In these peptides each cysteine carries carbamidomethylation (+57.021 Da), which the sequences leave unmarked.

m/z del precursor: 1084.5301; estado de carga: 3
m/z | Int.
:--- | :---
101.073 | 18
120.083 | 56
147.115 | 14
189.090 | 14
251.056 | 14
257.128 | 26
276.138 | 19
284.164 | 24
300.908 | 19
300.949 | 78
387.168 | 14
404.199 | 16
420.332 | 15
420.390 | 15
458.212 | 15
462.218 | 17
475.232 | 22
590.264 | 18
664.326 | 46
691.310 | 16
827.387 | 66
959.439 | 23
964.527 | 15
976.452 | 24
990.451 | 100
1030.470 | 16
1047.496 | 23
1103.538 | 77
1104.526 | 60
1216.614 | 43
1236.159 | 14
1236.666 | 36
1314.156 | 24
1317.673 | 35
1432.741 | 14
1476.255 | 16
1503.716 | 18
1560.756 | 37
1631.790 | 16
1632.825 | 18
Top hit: AAFNADTDGLAGLQQFAGDATLLYYTTDEAK (confident, 99%)
Calculated mass: 3250.5306 Da | Precursor mass error: +11.6 ppm | Cleavages seen: 18 of 30 | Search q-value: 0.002 | From protein: 1,4-dihydroxy-2-naphthoyl-CoA synthase (menB, A0A1D2LP08) | Taxon: Brochothrix thermosphacta | Observed mass: 3250.568 Da | Order taken from the database: A1-N4, D8-L10, L13-F16, D19-A20, D28-A30
Assigned peaks: 101.073 is imm Q, 120.083 is imm F, 147.115 is y1, 257.128 is int. QQ, 276.138 is int. QF, 387.168 is b4-NH3, 404.199 is b4, 458.212 is b5-NH3, 462.218 is y4, 475.232 is b5, 590.264 is b6, 664.326 is y6, 691.310 is b7, 827.387 is y7, 959.439 is b10-NH3, 976.452 is b10, 990.451 is y8, 1030.470 is b11-NH3, 1047.496 is b11, 1103.538 is y9, 1104.526 is b12, 1216.614 is y10, 1317.673 is y11, 1503.716 is y13, 1560.756 is y14, 1631.790 is y15

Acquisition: Sample conditions: material: bacterial cells; medium: meat simulation medium; time: exponential growth phase. The sample was digested using trypsin. The instrument in this experiment was Q Exactive HF-X; ions were fragmented by HCD.